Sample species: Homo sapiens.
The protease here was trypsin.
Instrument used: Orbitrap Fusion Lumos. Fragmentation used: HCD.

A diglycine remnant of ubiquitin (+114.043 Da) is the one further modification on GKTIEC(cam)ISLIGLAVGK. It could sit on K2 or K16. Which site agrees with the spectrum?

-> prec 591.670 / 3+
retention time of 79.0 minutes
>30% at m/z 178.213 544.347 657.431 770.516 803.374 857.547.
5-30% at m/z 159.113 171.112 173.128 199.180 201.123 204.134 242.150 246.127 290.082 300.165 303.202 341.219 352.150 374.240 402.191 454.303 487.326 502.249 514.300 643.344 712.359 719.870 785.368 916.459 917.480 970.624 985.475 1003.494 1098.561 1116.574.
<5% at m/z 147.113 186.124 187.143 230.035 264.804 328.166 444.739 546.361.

There is a fit between y6 at 544.347, y7 at 657.431 and y9 at 857.547 and K2, and none between y6 at 544.347, y7 at 657.431 and y9 at 857.547 and K16. The peptide is GK(gg)TIEC(cam)ISLIGLAVGK; the site is K2.

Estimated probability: 99%
Peak identities:
- 147.113: y1
- 171.112: internal IG
- 173.128: internal IS-CO
- 186.124: y2-H2O
- 201.123: internal IS
- 204.134: y2
- 242.150: internal GLA
- 290.082: internal EC(cam)
- 300.165: b2
- 303.202: y3
- 341.219: internal GLAV
- 374.240: y4
- 402.191: b6++
- 487.326: y5
- 502.249: b8++
- 514.300: b4
- 544.347: y6
- 643.344: b5
- 657.431: y7
- 770.516: y8
- 785.368: b6-H2O
- 803.374: b6
- 857.547: y9
- 916.459: b7
- 970.624: y10
- 985.475: b8-H2O
- 1003.494: b8
- 1098.561: b9-H2O
- 1116.574: b9